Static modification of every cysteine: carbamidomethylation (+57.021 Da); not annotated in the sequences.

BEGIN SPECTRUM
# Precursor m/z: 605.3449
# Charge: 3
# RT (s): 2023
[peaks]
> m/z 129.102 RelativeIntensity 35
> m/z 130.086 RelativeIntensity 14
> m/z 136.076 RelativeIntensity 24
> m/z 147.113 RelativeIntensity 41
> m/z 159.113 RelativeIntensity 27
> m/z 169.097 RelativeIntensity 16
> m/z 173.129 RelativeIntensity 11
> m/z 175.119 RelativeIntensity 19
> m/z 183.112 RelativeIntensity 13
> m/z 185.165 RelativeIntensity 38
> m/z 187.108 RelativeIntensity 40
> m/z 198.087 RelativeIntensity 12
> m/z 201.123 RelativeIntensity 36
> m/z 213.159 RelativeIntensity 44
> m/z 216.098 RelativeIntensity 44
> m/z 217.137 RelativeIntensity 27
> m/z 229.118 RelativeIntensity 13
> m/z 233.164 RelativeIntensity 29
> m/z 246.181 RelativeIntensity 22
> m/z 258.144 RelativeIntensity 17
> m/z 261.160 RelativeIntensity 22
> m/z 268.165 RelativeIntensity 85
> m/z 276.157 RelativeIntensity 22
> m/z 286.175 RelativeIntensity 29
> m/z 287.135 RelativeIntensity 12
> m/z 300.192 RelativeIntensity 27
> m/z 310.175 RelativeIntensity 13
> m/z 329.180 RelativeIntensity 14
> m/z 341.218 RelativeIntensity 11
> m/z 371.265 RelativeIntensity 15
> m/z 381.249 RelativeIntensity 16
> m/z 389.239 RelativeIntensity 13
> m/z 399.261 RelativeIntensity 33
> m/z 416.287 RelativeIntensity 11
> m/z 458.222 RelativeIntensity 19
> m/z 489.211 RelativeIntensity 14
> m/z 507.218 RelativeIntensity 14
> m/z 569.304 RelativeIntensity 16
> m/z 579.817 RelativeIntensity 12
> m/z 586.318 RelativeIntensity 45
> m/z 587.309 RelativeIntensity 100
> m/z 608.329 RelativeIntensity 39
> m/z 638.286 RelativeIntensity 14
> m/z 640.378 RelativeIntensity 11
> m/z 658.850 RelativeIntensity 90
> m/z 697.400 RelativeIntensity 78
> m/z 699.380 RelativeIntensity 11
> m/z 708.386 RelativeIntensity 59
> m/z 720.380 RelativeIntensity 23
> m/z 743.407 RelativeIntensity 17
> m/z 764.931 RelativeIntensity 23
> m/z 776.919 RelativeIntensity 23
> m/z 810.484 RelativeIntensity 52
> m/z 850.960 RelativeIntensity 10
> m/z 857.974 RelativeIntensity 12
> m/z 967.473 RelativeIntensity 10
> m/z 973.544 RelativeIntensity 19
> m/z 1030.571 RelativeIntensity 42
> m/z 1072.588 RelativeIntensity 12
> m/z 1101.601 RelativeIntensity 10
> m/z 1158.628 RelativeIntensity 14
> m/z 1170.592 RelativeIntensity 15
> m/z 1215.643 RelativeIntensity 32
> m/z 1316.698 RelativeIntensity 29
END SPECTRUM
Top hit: VSVLVTGGAGYIGSHAVVK
How sure: near certain, 99%
PTMs: none; Bonds covered: 17 of 18; Protein match: UDP-glucose 4-epimerase (NEZAVI_LOCUS3989, A0A9P0E6S4); Location: 6-24; Taxon: Nezara viridula; Neutral mass: 1813.013 Da; Order taken from the database: S14-H15
Annotated peaks: y1 at 147.113; y2 at 246.181; y3 2+ at 173.129; y4 at 416.287; y6 at 640.378; y7 at 697.400; y8 at 810.484; y9 at 973.544; y10 at 1030.571; y11 at 1101.601; y12 at 1158.628; y12 2+ at 579.817; y13 at 1215.643; y13 2+ at 608.329; y14 at 1316.698; y14 2+ at 658.850; y15 2+ at 708.386; y16 2+ at 764.931; y18 2+ at 857.974; b2 at 187.108; b3 at 286.175; b4 at 399.261; y1-H2O at 129.102; y1-NH3 at 130.086; y15-H2O 2+ at 699.380; b2-H2O at 169.097; b3-H2O at 268.165; b4-H2O at 381.249; a2 at 159.113; a4 at 371.265; VT-H2O internal at 183.112; VL-CO internal at 185.165; TGG-H2O internal at 198.087; VT internal at 201.123; VL internal at 213.159; TGG internal at 216.098; VTG internal at 258.144; TGGA internal at 287.135; SVL internal at 300.192; Y immonium at 136.076

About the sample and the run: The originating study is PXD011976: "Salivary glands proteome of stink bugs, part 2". The sample comes from Nezara viridula. Salivary gland proteomes of two phytophagous stink bugs, the invasive brown marmorated stink bug and the native southern green stink bug, were characterised by LC-MS/MS to compare salivary protein functions relevant to plant-insect interactions. This part of the dataset holds the southern green stink bug sample. Sample details: material: salivary glands; sex and stage: mature female; extract: soluble protein extract, trypsin digest. The digest was prepared with trypsin. Analysis was carried out on Q Exactive Plus.